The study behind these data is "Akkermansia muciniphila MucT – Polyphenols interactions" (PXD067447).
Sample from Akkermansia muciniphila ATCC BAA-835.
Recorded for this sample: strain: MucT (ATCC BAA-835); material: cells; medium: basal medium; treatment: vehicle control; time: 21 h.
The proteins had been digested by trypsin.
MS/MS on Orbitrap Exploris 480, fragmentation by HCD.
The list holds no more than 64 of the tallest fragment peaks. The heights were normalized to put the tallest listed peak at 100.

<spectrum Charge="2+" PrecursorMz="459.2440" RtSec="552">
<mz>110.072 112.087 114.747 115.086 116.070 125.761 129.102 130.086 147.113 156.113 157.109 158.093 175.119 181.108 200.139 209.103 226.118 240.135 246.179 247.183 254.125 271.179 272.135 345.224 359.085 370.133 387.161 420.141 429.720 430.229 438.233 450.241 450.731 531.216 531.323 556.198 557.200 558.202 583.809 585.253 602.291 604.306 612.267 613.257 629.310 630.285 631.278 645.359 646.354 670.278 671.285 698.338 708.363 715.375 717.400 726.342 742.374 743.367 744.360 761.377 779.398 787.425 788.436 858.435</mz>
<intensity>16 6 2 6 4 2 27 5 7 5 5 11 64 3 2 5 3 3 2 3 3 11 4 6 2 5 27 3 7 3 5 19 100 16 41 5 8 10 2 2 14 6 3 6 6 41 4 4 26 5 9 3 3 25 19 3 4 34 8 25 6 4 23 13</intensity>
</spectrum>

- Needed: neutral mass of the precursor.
  916.473 Da; that is (m/z − 1.00728) times 2.

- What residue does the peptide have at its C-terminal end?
  That is arginine (R).

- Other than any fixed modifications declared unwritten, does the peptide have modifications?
  No, nothing to report.

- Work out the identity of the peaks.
  175.119 = y1 | 531.323 = y5 | 646.354 = y6 | 761.377 = y7 | 272.135 = b2 | 387.161 = b3 | 531.216 = b5 | 630.285 = b6 | 743.367 = b7 | 157.109 = y1-H2O | 158.093 = y1-NH3 | 271.179 = y2-NH3 | 744.360 = y7-NH3 | 254.125 = b2-H2O | 370.133 = b3-NH3 | 612.267 = b6-H2O | 613.257 = b6-NH3 | 726.342 = b7-NH3 | 602.291 = a6 | 715.375 = a7 | 450.241 = parent-H2O^2 | 450.731 = parent-NH3^2 | 112.087 = imm. R-NH3

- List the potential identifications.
  1. RDDGSVLR - 99%

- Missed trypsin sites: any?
  1 missed, following R1.

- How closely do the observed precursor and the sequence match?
  The error is +0.9 ppm, given a calculated m/z of 459.2436.

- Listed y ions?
  y1, y5, y6 and y7.

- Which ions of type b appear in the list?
  b2, b3, b5, b6 and b7.